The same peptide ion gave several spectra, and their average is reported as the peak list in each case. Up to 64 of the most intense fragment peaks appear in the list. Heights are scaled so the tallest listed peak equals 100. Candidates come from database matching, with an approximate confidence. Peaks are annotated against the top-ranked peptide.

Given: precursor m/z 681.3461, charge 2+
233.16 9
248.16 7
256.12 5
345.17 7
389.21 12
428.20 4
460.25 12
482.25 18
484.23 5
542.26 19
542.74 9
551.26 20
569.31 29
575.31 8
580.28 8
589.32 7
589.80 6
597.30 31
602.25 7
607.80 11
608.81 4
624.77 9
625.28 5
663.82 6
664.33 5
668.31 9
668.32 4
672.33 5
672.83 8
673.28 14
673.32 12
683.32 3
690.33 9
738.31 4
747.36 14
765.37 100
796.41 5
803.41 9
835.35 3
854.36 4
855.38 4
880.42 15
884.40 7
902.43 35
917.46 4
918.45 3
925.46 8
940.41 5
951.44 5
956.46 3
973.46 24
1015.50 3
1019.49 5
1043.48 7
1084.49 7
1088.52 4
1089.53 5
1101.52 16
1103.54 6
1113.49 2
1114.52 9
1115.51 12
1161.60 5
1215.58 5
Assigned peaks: y2 = 248.16; y4 = 482.25; y6 = 668.32; y7 = 765.37; y8 = 902.43; y9 = 973.46; y10 = 1101.52; y10^2 = 551.26; y11^2 = 607.80; b3 = 389.21; b4 = 460.25; b5 = 597.30; b8 = 880.42; b9 = 1043.48; b10 = 1114.52; b11 = 1215.58; y7-18 = 747.36; y8-18 = 884.40; y9-17 = 956.46; y10-17 = 1084.49; y10-18^2 = 542.26; y10-17^2 = 542.74; b5-17 = 580.28; a2 = 233.16; a5 = 569.31; prec-18^2 = 672.33; prec-17^2 = 672.83; prec-17^2 isotope = 673.32; b10 isotope = 1115.51
Leading candidate: FLQAHPADYATK
P(correct): 0.99
Modifications: none; Elemental formula: C63H92N16O18; Calculated monoisotopic mass: 1360.6776 Da; Share of listed intensity explained: 70%; Cleavages seen: 10 of 11; Order not shown by the fragments: A7-D8

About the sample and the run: The sample was taken from Zea mays. MS2 fragmentation method: CID.